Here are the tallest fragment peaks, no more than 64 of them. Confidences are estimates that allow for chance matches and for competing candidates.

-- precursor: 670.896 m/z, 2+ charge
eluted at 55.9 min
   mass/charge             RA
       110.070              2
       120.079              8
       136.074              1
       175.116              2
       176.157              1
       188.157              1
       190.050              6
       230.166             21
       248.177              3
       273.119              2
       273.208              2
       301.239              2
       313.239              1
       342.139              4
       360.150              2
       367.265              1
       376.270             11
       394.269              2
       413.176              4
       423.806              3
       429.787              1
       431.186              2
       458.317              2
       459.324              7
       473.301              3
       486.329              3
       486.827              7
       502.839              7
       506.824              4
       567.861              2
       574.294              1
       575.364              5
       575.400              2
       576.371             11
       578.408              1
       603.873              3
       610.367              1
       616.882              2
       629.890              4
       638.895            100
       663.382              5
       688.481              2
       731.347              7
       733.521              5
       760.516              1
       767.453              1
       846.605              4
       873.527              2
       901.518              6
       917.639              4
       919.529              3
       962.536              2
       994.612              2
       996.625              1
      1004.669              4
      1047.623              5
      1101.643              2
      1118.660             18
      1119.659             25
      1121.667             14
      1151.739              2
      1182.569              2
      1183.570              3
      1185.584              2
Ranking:
* (ac)-M(ox)FSALK(tmt)K(tmt), 0.99
Calculated monoisotopic mass: 1339.7939 Da
Explained intensity: 55%
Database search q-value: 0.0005
Protein: Rab-like protein 6 (Rabl6, Q5U3K5)
Measured neutral mass: 1339.777 Da
Peak labels:
precursor-CH4SO++ 638.90
tag ion 230.17
y1 376.27
y6++ 576.37
Imm-F 120.08
y5++ 502.84
y4++ 459.32
b1 190.05
b6-CH4SO 901.52
y2 733.52
y5 1004.67
y3 846.61
y4 917.64
b2-CH4SO 273.12
b3-CH4SO 360.15
y6 1151.74
b4-CH4SO 431.19
y6-NH3++ 567.86

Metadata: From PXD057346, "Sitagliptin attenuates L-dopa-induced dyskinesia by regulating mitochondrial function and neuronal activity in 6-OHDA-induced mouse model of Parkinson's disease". Taxon: Mus musculus. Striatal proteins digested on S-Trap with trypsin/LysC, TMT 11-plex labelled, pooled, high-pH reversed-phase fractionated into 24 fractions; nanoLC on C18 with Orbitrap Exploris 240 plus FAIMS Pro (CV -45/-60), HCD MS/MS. Sample conditions: run type: fraction series; material: striatum; mixed conditions: vehicle + L-dopa and sitagliptin + L-dopa; fraction: fraction 01. Proteins were cut into peptides with trypsin. For these measurements the instrument was Orbitrap Exploris 240 and fragmentation was done by HCD.